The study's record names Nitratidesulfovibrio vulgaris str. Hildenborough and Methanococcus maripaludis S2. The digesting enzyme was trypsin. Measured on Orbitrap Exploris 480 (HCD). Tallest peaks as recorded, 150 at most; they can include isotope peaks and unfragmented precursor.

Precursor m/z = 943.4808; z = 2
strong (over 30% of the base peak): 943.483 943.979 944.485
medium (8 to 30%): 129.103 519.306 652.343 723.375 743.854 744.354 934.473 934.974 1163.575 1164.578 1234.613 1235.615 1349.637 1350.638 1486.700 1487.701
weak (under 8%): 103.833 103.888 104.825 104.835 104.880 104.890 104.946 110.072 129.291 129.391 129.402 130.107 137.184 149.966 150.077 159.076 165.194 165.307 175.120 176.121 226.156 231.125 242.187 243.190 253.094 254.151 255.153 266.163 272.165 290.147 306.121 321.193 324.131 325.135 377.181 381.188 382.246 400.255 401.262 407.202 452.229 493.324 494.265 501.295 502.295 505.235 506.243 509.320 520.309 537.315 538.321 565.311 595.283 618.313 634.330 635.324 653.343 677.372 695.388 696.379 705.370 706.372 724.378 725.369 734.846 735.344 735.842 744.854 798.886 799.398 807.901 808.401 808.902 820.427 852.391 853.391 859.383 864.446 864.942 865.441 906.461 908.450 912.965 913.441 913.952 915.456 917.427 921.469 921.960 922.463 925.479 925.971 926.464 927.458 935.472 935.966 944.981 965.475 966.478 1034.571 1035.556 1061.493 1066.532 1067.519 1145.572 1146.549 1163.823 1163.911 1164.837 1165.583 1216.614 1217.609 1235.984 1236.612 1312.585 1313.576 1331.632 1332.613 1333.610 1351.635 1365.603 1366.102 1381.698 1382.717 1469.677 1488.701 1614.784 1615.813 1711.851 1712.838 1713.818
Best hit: GTLKHDAPTLEAFQSDR (confidence 99%)
PTMs: none
Molecular formula: C81H128N24O28
Species: Nitratidesulfovibrio vulgaris
Observed mass: 1884.947 Da
Stretches of unproven order: G1-T2, E11-F13
Peak assignments: 175.120 y1 | 290.147 y2 | 377.181 y3 | 505.235 y4 | 852.391 y7 | 965.475 y8 | 1066.532 y9 | 1163.575 y10 | 1234.613 y11 | 1349.637 y12 | 1486.700 y13 | 743.854 y13(2+) | 1614.784 y14 | 807.901 y14(2+) | 864.446 y15(2+) | 159.076 b2 | 272.165 b3 | 400.255 b4 | 537.315 b5 | 652.343 b6 | 723.375 b7 | 820.427 b8 | 921.469 b9 | 1034.571 b10 | 1381.698 b13 | 1711.851 b16 | 1145.572 y10-H2O | 1146.549 y10-NH3 | 1331.632 y12-H2O | 1332.613 y12-NH3 | 1469.677 y13-NH3 | 734.846 y13-H2O(2+) | 735.344 y13-NH3(2+) | 798.886 y14-H2O(2+) | 799.398 y14-NH3(2+) | 906.461 y16-NH3(2+) | 254.151 b3-H2O | 382.246 b4-H2O | 519.306 b5-H2O | 634.330 b6-H2O | 635.324 b6-NH3 | 705.370 b7-H2O | 1216.614 b12-H2O | 1217.609 b12-NH3 | 509.320 a5 | 695.388 a7 | 934.473 precursor-H2O(2+) | 934.974 precursor-NH3(2+) | 943.483 precursor(2+) | 242.187 internal-LK | 253.094 internal-HD | 266.163 internal-KH | 324.131 internal-HDA | 381.188 internal-KHD | 452.229 internal-KHDA | 110.072 immonium H | 176.121 y1 M+1 | 243.190 internal-LK M+1 | 255.153 b3-H2O M+1 | 325.135 internal-HDA M+1 | 401.262 b4 M+1 | 506.243 y4 M+1 | 520.309 b5-H2O M+1 | 538.321 b5 M+1 | 653.343 b6 M+1 | 706.372 b7-H2O M+1 | 724.378 b7 M+1 | 735.842 y13-NH3(2+) M+1 | 744.354 y13(2+) M+1 | 744.854 y13(2+) M+2 | 808.401 y14(2+) M+1 | 808.902 y14(2+) M+2 | 853.391 y7 M+1 | 864.942 y15(2+) M+1 | 865.441 y15(2+) M+2 | 935.472 precursor-NH3(2+) M+1 | 935.966 precursor-NH3(2+) M+2 | 943.979 precursor(2+) M+1 | 944.485 precursor(2+) M+2 | 944.981 precursor(2+) M+3 | 966.478 y8 M+1 | 1164.578 y10 M+1 | 1165.583 y10 M+2 | 1235.615 y11 M+1 | 1236.612 y11 M+2 | 1333.610 y12-NH3 M+1 | 1350.638 y12 M+1 | 1351.635 y12 M+2 | 1487.701 y13 M+1 | 1488.701 y13 M+2